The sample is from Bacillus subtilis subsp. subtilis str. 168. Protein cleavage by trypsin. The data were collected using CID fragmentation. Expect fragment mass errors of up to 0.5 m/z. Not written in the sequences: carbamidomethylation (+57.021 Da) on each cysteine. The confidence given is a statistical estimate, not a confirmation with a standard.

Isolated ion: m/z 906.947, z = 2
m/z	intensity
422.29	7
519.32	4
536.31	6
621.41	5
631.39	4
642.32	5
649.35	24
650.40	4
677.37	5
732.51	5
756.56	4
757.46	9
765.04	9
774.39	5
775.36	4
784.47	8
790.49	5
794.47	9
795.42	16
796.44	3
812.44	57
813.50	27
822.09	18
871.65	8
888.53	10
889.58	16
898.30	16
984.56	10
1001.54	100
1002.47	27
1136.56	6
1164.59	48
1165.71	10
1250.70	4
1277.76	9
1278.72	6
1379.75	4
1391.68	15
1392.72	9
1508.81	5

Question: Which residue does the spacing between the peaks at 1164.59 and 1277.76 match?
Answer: Between the peaks lies a gap of 113.17, matching leucine or isoleucine (L/I), for which the residue mass is 113.08.

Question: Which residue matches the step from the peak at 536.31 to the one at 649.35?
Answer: The match is leucine or isoleucine (L/I): gap 113.04, residue mass 113.08.

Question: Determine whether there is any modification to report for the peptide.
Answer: No, there is none to report.

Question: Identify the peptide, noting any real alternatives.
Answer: AVGGHNLYPNLNEETGK [0.99]

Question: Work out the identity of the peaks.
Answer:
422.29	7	b5
519.32	4	b6-NH3
536.31	6	b6
621.41	5	a7
631.39	4	b7-H2O
642.32	5	unknown
649.35	24	b7
650.40	4	b7 13C
677.37	5	y6
732.51	5	unknown
756.56	4	unknown
757.46	9	unknown
765.04	9	y13 2+
774.39	5	unknown
775.36	4	unknown
784.47	8	unknown
790.49	5	y7
794.47	9	b8-H2O
795.42	16	b8-NH3
796.44	3	b8-NH3 13C
812.44	57	b8
813.50	27	b8 13C
822.09	18	y15 2+
871.65	8	y16 2+
888.53	10	unknown
889.58	16	unknown
898.30	16	p-H2O 2+
984.56	10	y9-NH3
1001.54	100	y9
1002.47	27	y9 13C
1136.56	6	b11
1164.59	48	y10
1165.71	10	y10 13C
1250.70	4	b12
1277.76	9	y11
1278.72	6	y11 13C
1379.75	4	b13
1391.68	15	y12
1392.72	9	y12 13C
1508.81	5	b14

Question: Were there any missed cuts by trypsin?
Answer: None.

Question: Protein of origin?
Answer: Aldo-keto reductase IolS (iolS, P46336), residues 22 to 38.

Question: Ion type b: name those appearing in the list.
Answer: b5, b6, b7, b8, b11, b12, b13 and b14.